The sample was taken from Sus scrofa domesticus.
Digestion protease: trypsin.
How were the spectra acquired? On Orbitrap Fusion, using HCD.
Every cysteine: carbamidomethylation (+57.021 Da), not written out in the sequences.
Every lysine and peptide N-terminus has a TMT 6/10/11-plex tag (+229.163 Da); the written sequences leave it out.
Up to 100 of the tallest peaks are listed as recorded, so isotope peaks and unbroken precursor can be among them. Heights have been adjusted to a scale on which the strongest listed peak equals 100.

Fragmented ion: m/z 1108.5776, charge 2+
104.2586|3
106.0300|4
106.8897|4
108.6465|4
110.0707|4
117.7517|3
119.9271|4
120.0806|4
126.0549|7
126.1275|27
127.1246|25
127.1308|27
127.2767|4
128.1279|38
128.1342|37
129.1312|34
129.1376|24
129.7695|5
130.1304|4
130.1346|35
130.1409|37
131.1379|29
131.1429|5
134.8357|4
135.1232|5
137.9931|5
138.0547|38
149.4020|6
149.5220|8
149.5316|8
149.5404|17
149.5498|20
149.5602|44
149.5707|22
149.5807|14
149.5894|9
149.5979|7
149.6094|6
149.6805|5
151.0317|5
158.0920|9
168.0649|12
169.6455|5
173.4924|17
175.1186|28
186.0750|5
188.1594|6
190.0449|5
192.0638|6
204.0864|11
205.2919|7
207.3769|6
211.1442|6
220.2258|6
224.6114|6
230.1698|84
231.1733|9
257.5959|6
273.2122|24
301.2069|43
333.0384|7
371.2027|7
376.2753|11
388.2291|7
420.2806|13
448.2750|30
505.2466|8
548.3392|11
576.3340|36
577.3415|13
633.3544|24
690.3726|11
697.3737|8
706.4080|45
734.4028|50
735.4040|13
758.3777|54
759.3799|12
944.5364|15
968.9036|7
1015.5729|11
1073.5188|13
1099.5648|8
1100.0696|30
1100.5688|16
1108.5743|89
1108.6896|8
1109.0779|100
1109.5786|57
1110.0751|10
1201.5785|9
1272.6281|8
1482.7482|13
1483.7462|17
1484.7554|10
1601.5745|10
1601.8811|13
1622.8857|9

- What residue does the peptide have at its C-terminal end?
  R, that is, arginine.

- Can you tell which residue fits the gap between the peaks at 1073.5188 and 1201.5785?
  Subtraction gives 128.0597, which matches the residue mass of glutamine (Q) (128.0586).

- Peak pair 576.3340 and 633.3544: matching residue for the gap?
  That is a gap of 57.0204, so it matches glycine (G) (residue mass 57.0215).

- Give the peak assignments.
  y_1 +R: 175.1186
y_3 +NV: 388.2291
y_7: 758.3777
y_10 +SVE: 1073.5188
y_11 +Q: 1201.5785
y_14 +PLA: 1482.7482
b_1 +A: 301.2069
b_2 +F: 448.2750
b_3 +Q: 576.3340
b_4 +G: 633.3544
b_5 +T: 734.4028
b_7 +PL: 944.5364
b_8 +A: 1015.5729
y_1-NH3: 158.0920
y_3-NH3: 371.2027
a_1: 273.2122
a_2: 420.2806
a_3: 548.3392
a_5: 706.4080
precursor-H2O^2: 1099.5648
precursor-NH3^2: 1100.0696
precursor^2: 1108.5743
internal PL: 211.1442
imm. F: 120.0806
whole tag: 230.1698
tag reporter: 126.1275
tag reporter: 127.1246
tag reporter: 127.1308
tag reporter: 128.1279
tag reporter: 128.1342
tag reporter: 129.1312
tag reporter: 129.1376
tag reporter: 130.1304
tag reporter: 130.1346
tag reporter: 130.1409
tag reporter: 131.1379
tag reporter: 131.1429
whole tag M+1: 231.1733
b_3 M+1: 577.3415
b_5 M+1: 735.4040
y_7 M+1: 759.3799
precursor-NH3^2 M+1: 1100.5688
precursor^2 M+1: 1109.0779
precursor^2 M+2: 1109.5786
precursor^2 M+3: 1110.0751
y_14 M+1: 1483.7462
y_14 M+2: 1484.7554

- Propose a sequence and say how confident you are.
  AFQGTPLAQSVEGPSENVR
Match confidence: almost certain

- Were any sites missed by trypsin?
  No.

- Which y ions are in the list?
  y1, y3, y7, y10, y11 and y14.

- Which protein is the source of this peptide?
  Cytochrome b-c1 complex subunit 1, mitochondrial (UQCRC1, A0A4X1T0P2), residues 199 to 217.